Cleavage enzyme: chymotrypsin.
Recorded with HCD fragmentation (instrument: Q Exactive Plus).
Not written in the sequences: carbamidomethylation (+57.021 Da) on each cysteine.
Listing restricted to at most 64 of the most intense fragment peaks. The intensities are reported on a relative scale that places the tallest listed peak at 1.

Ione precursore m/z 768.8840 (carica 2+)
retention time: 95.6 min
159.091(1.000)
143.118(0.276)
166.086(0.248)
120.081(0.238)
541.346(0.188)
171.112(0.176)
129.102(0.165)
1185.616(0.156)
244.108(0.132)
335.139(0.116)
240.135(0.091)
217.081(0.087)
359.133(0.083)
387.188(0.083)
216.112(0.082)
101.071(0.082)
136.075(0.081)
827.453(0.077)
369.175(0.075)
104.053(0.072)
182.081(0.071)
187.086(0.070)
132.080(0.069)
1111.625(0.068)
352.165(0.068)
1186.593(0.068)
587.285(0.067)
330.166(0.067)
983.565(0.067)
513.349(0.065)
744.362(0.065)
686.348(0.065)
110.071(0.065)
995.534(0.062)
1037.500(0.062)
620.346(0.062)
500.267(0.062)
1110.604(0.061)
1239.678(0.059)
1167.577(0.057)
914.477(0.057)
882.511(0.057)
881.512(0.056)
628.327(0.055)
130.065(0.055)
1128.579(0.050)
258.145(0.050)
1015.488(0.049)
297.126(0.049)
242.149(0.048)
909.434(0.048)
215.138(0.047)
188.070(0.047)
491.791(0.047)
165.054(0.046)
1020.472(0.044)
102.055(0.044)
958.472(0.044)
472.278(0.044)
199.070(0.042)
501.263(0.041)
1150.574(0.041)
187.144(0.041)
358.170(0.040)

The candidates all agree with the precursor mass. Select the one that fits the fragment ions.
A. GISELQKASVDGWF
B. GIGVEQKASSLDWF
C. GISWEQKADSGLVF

A fits best. The matched b and y ions number 15 for A, 5 for B and 5 for C.

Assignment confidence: very high, 99%
Annotated peaks: {"101.071": "immonium Q", "102.055": "immonium E", "120.081": "immonium F", "143.118": "a2", "159.091": "immonium W", "166.086": "y1", "171.112": "b2", "199.070": "int. SE-H2O", "216.112": "int. GW-CO", "217.081": "int. SE", "240.135": "b3-H2O", "242.149": "int. LQ", "244.108": "int. GW", "258.145": "b3", "330.166": "int. ISE", "352.165": "y2", "359.133": "int. DGW", "369.175": "b4-H2O", "387.188": "b4", "472.278": "a5", "500.267": "b5", "628.327": "b6", "686.348": "b13^2", "827.453": "b8", "909.434": "y8", "914.477": "b9", "995.534": "b10-H2O", "1020.472": "y9-NH3", "1037.500": "y9", "1128.579": "b11", "1150.574": "y10", "1185.616": "b12"}